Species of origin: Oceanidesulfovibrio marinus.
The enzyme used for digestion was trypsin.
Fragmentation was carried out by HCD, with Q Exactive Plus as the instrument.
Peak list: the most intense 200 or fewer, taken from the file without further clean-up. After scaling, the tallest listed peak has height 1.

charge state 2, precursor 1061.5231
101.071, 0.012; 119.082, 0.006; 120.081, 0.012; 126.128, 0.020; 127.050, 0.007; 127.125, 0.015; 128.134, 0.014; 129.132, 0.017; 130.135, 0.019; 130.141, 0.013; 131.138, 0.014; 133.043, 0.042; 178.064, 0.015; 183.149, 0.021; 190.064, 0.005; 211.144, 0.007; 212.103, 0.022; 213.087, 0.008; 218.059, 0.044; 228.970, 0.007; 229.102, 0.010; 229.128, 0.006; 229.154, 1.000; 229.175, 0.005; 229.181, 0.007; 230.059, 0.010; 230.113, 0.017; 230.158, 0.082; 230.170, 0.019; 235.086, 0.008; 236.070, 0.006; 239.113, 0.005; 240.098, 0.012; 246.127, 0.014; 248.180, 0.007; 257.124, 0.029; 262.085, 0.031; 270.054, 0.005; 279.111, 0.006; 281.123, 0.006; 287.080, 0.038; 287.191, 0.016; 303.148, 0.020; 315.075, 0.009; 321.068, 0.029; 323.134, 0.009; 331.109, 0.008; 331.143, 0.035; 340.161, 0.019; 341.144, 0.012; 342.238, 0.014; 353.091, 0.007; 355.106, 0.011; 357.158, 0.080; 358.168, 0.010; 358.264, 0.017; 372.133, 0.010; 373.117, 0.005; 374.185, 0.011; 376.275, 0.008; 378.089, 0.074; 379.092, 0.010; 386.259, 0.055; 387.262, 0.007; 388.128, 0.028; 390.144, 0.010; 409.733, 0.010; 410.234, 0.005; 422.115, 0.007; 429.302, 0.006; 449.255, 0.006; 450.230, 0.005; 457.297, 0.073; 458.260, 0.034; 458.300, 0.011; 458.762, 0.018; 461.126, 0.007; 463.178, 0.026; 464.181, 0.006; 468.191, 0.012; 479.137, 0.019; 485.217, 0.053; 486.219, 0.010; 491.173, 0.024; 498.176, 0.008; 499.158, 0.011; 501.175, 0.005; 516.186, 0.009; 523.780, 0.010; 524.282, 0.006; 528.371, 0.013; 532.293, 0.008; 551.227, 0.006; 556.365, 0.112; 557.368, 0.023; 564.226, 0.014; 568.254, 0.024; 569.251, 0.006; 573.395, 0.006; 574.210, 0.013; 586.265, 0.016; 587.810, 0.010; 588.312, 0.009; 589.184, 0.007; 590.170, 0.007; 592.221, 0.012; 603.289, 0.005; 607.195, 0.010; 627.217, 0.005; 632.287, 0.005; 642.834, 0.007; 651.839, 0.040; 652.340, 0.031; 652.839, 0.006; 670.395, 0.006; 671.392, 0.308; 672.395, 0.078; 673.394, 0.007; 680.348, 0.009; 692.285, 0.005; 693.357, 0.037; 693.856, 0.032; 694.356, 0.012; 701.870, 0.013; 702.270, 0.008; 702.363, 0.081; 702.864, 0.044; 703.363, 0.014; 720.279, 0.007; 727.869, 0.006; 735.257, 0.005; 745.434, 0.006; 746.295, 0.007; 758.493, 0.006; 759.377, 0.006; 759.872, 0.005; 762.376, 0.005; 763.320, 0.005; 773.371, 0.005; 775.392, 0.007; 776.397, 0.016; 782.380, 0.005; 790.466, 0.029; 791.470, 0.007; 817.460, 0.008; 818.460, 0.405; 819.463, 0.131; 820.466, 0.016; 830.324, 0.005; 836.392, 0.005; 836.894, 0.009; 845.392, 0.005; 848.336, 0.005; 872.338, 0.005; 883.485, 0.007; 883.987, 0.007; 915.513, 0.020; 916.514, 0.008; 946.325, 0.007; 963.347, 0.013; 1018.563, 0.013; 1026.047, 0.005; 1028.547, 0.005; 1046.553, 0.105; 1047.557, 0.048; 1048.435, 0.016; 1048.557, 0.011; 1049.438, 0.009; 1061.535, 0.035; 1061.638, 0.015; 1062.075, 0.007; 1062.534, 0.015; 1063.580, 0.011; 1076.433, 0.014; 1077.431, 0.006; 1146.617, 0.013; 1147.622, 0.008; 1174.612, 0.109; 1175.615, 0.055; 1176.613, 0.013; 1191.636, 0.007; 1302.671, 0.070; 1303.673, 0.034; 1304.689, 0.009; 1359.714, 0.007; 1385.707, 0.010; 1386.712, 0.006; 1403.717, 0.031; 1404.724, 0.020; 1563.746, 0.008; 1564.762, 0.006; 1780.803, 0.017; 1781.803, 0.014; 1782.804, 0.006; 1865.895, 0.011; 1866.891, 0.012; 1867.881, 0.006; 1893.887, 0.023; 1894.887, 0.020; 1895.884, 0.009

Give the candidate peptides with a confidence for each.
(tmt)-GVAVDFPMQQTC(cam)C(cam)GLPL
Reliability: 99%

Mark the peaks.
101.07 → Q immonium
120.08 → F immonium
126.13 → reporter
127.13 → reporter
128.13 → reporter
129.13 → reporter
130.14 → reporter
130.14 → reporter
131.14 → reporter
133.04 → C(cam) immonium
190.06 → int. C(cam)G-28
211.14 → y2-18
212.10 → int. QT-18
218.06 → int. C(cam)G
229.10 → int. PM
229.13 → int. QQ-28
229.15 → y2
230.11 → int. QT
230.17 → whole tag
257.12 → int. QQ
262.09 → int. TC(cam)
287.19 → b1
321.07 → int. C(cam)C(cam)
331.14 → int. C(cam)GL
342.24 → y3
357.16 → int. PMQ
358.26 → a2
372.13 → int. QTC(cam)-18
378.09 → int. C(cam)C(cam)G
379.09 → int. C(cam)C(cam)G iso1
386.26 → b2
387.26 → b2 iso1
390.14 → int. QTC(cam)
422.12 → int. TC(cam)C(cam)
429.30 → a3
457.30 → b3
458.30 → b3 iso1
479.14 → int. TC(cam)C(cam)G
485.22 → int. PMQQ
486.22 → int. PMQQ iso1
491.17 → int. C(cam)C(cam)GL
528.37 → a4
556.37 → b4
557.37 → b4 iso1
586.27 → int. PMQQT
671.39 → b5
672.40 → b5 iso1
673.39 → b5 iso2
746.30 → int. PMQQTC(cam)
790.47 → a6
791.47 → a6 iso1
818.46 → b6
819.46 → b6 iso1
820.47 → b6 iso2
915.51 → b7
916.51 → b7 iso1
1018.56 → a8
1028.55 → b8-18
1046.55 → b8
1047.56 → b8 iso1
1048.56 → b8 iso2
1146.62 → a9
1147.62 → a9 iso1
1174.61 → b9
1175.62 → b9 iso1
1176.61 → b9 iso2
1302.67 → b10
1303.67 → b10 iso1
1385.71 → b11-18
1386.71 → b11-18 iso1
1403.72 → b11
1404.72 → b11 iso1
1563.75 → b12
1564.76 → b12 iso1
1780.80 → b14
1781.80 → b14 iso1
1782.80 → b14 iso2
1865.90 → a15
1866.89 → a15 iso1
1867.88 → a15 iso2
1893.89 → b15
1894.89 → b15 iso1
1895.88 → b15 iso2

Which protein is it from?
4Fe-4S dicluster domain-containing protein (E8L03_10985, A0ABX6NFS2), residues 509 to 525; number of other genes with the same peptide: 1.

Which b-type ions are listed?
b1, b2, b3, b4, b5, b6, b7, b8, b9, b10, b11, b12, b14 and b15.

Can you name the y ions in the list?
y2 and y3.

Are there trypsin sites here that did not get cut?
Count: 0.